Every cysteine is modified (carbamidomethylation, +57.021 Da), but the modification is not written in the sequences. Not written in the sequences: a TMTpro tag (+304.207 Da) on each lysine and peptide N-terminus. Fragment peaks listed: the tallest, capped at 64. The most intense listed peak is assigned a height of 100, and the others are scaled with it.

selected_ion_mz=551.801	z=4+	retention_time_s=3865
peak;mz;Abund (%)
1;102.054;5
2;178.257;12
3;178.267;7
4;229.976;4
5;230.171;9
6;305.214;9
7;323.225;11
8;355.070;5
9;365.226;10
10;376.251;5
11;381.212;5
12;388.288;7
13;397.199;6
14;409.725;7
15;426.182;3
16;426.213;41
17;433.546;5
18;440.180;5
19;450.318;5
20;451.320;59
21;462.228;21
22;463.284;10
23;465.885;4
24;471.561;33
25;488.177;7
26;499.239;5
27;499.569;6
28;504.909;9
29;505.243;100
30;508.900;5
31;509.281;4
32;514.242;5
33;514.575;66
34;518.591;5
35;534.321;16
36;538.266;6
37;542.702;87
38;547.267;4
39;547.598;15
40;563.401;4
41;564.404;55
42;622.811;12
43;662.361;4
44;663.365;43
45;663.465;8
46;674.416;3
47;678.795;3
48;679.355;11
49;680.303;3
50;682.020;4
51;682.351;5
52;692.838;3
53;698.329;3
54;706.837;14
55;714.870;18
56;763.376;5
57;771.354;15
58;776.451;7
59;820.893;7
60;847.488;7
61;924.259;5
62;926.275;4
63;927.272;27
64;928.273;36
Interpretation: ASAELALGENNEVLK + a calcium ion in place of two protons (+37.947 Da) (site open), 0.90
Source protein: Aspartate aminotransferase, mitochondrial (Got2, P05202)
Fragment assignments:
* 102.054 = imm E
* 305.214 = intact tag
* 376.251 = b1
* 451.320 = y1
* 463.284 = b2
* 534.321 = b3
* 564.404 = y2
* 622.811 = y8^2
* 663.365 = b4
* 679.355 = y9^2
* 714.870 = y10^2
* 776.451 = b5
* 847.488 = b6

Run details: Sample: Mus musculus. Conditions of this sample: material: heart. Proteolysis was carried out with trypsin. Instrument: Orbitrap Fusion Lumos (fragmentation by HCD).